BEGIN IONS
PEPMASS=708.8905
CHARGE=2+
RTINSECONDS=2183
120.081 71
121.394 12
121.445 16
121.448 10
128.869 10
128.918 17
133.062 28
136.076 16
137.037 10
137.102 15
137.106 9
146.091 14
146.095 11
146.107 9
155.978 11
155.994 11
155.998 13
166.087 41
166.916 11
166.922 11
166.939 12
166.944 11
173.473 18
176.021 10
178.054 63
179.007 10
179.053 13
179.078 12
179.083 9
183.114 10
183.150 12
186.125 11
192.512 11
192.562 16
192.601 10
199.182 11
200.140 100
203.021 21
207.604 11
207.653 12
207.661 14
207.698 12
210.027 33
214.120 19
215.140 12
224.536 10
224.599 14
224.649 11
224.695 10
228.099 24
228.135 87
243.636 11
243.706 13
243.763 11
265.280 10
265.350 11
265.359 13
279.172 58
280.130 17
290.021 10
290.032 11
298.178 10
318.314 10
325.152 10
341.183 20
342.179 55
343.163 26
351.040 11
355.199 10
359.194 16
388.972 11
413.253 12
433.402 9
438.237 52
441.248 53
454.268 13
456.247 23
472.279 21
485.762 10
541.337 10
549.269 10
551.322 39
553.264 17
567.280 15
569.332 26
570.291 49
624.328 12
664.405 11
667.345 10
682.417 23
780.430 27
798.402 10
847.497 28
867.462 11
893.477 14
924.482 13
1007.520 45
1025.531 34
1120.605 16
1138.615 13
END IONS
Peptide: NINVEPISGTLLF
Certainty: 0.99
PTMs: none | Calculated monoisotopic mass: 1415.7660 Da | Mass error: +0.3 ppm | Explained intensity: 44% | Cleavages seen: 11 of 12 | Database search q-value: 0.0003 | Source protein: Putative non-specific protein-tyrosine kinase (KsCSTR_35100, Q1Q6U3) | Taxon: Kuenenia stuttgartiensis | Precursor neutral mass: 1415.766 Da | Order taken from the database: N1-I2
Peak annotations:
120.08: immonium F
166.09: y1
200.14: a2
228.14: b2
279.17: y2
298.18: int PIS
325.15: b3-NH3
342.18: b3
343.16: int NVE
355.20: int PISG
359.19: int ISGT
413.25: a4
441.25: b4
456.25: int INVE
553.26: b5-NH3
569.33: int PISGTL
570.29: b5
667.35: b6
780.43: b7
847.50: y8
867.46: b8
924.48: b9
1007.52: b10-H2O
1025.53: b10
1120.61: b11-H2O
1138.62: b11

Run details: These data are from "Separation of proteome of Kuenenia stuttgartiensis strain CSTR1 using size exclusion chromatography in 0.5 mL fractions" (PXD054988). The sample originates from Candidatus Kuenenia stuttgartensis. French press lysis, SEC (Superdex 200, 100 mM ammonium bicarbonate), GAPDH internal standard, DTT/IAA, trypsin digestion, C18 desalting, nano-LC-MS/MS on Orbitrap Fusion, 60 min gradient. The protease used was trypsin. Measured on Orbitrap Fusion (HCD).